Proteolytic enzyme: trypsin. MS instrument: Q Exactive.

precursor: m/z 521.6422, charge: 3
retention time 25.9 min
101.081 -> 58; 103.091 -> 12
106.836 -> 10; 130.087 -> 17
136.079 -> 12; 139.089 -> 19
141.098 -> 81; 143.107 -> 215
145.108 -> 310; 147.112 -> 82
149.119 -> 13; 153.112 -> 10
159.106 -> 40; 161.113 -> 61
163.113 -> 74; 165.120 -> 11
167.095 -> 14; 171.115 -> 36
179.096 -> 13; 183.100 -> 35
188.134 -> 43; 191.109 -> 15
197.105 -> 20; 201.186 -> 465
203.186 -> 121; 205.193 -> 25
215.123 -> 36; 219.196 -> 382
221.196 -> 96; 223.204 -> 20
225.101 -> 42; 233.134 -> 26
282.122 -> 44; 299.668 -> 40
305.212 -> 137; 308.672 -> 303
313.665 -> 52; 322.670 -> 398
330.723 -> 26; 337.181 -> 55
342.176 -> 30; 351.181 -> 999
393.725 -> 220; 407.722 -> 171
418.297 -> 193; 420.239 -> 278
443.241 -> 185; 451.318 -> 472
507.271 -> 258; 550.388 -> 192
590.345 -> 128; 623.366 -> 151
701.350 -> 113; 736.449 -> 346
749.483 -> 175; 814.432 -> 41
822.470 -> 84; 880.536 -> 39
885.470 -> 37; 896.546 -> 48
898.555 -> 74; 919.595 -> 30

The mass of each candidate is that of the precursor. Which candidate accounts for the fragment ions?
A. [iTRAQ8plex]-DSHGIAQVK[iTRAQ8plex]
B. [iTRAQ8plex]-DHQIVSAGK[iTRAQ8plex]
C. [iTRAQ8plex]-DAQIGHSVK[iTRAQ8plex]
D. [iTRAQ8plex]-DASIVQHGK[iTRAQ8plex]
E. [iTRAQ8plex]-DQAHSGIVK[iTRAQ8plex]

Select A ([iTRAQ8plex]-DSHGIAQVK[iTRAQ8plex]). Matched b and y ions: 13 for A, 2 for B, 4 for C, 2 for D and 4 for E.

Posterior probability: 0.99
Annotated peaks: {"int(SHG)": 282.122, "tag ion": 305.212, "b3-H2O 2+": 313.665, "b3 2+": 322.670, "b4-H2O 2+": 342.176, "b4 2+": 351.181, "b5 2+": 407.722, "b1": 420.239, "b6 2+": 443.241, "y1": 451.318, "b2": 507.271, "y2": 550.388, "b4": 701.350, "y4": 749.483, "b5": 814.432, "b6": 885.470, "y6": 919.595}